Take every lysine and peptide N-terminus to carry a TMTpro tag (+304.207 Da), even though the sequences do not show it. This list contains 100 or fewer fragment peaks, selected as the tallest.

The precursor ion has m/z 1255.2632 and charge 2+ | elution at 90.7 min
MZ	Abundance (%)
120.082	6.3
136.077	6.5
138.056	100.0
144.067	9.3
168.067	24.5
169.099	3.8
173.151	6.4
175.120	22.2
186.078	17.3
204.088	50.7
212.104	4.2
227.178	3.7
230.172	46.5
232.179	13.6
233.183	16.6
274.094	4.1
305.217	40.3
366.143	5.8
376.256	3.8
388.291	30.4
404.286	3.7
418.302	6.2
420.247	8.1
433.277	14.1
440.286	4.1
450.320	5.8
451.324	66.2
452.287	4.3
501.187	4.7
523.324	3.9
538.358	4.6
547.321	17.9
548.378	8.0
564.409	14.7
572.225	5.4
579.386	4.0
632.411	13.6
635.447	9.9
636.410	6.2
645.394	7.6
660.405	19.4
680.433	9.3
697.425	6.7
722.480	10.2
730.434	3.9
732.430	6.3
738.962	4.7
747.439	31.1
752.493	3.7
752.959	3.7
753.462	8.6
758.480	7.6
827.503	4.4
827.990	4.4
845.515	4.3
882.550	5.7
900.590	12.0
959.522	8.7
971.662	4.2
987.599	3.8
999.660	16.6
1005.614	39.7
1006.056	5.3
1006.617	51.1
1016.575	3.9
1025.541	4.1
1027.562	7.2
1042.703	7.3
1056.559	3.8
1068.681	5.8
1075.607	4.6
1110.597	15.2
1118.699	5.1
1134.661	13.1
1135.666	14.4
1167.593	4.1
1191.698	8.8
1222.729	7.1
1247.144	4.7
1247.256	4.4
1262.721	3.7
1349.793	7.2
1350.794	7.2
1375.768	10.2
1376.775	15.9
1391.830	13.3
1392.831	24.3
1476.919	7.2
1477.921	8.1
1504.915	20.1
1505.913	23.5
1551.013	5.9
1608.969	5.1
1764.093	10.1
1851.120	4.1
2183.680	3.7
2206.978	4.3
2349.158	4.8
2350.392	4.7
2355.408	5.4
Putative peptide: QNISPDKIPWSALK (confidence 0.99)
Mods: only the fixed ones
Molecular formula: C97[13C]21H192N22[15N]6O30
Calculated monoisotopic mass: 2508.4886 Da
Explained intensity: 33%
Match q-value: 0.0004
Observed mass: 2508.512 Da
Ions assigned: tag ion at 305.22, b1 at 433.28, y1 at 451.32, b2 at 547.32, y2 at 564.41, a3 at 632.41, y3 at 635.45, int(PDK) at 645.39, b3 at 660.41, y4 at 722.48, int(SPDK) at 732.43, b4 at 747.44, b8 2+ at 752.96, int(PDKI) at 758.48, b6 at 959.52, y6-H2O at 987.60, y6 at 1005.61, y7 at 1118.70, b7 at 1391.83, a8 at 1476.92, a8 M+1 at 1477.92, b8 at 1504.92, b8 M+1 at 1505.91, y8 at 1551.01

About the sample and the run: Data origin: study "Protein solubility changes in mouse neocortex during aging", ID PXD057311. Source species: Mus musculus. The study examines how protein solubility changes in mouse neocortex during aging, profiling the insoluble proteome (insolubilome) as a readout of proteostasis. Neocortex tissue fractions from mice of different ages were labelled with 18-plex TMT, pooled and fractionated, so every run contains all conditions. Sample conditions: run type: fraction series; material: neocortex; fraction: basic pH fraction 30. The protease used was trypsin. The mass spectrometer used was Orbitrap Exploris 480, with HCD as the fragmentation method.